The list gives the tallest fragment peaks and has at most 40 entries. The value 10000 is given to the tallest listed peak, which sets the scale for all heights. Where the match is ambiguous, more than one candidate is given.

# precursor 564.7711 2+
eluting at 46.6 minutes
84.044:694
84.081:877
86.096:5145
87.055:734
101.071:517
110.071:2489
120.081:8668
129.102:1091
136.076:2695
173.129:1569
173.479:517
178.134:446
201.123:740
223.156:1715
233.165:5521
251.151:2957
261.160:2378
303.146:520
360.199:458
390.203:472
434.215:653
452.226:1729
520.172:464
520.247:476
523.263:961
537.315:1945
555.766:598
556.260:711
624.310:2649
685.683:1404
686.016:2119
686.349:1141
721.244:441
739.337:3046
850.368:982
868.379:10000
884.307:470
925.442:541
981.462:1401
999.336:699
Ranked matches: {"FLEDTYRNA": "99%"}
Mods: none; Monoisotopic mass: 1127.5247 Da; Error: +2.6 ppm; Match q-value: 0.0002; Measured neutral mass: 1127.528 Da
Interpreted peaks:
84.044:694 = imm E-18
84.081:877 = n/a
86.096:5145 = imm L/I
87.055:734 = imm N
101.071:517 = n/a
110.071:2489 = n/a
120.081:8668 = imm F
129.102:1091 = n/a
136.076:2695 = imm Y
173.129:1569 = n/a
173.479:517 = n/a
178.134:446 = n/a
201.123:740 = n/a
223.156:1715 = n/a
233.165:5521 = a2
251.151:2957 = n/a
261.160:2378 = b2
303.146:520 = n/a
360.199:458 = y3
390.203:472 = b3
434.215:653 = int. YRN
452.226:1729 = n/a
520.172:464 = n/a
520.247:476 = b8^2+
523.263:961 = y4
537.315:1945 = n/a
555.766:598 = p-18^2+
556.260:711 = p-17^2+
624.310:2649 = y5
685.683:1404 = n/a
686.016:2119 = n/a
686.349:1141 = n/a
721.244:441 = n/a
739.337:3046 = y6
850.368:982 = y7-18
868.379:10000 = y7
884.307:470 = n/a
925.442:541 = b7
981.462:1401 = y8
999.336:699 = n/a

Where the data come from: The sample under study is from Homo sapiens. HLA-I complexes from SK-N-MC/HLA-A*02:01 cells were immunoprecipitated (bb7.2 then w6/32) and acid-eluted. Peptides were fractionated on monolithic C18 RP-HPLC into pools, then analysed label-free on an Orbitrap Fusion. Sample details: run type: fraction series; strain: SK-N-MC expressing HLA-A*02:01; material: cells; health: Ewing sarcoma; treatment: interferon gamma; dose: 100 IU/mL; time: 24 h; extract: HLA class I peptides (bb7.2 immunoprecipitation); fraction: 4. Was there a digestion step? No, the peptides were measured without protease treatment. Acquired on Orbitrap Fusion with HCD.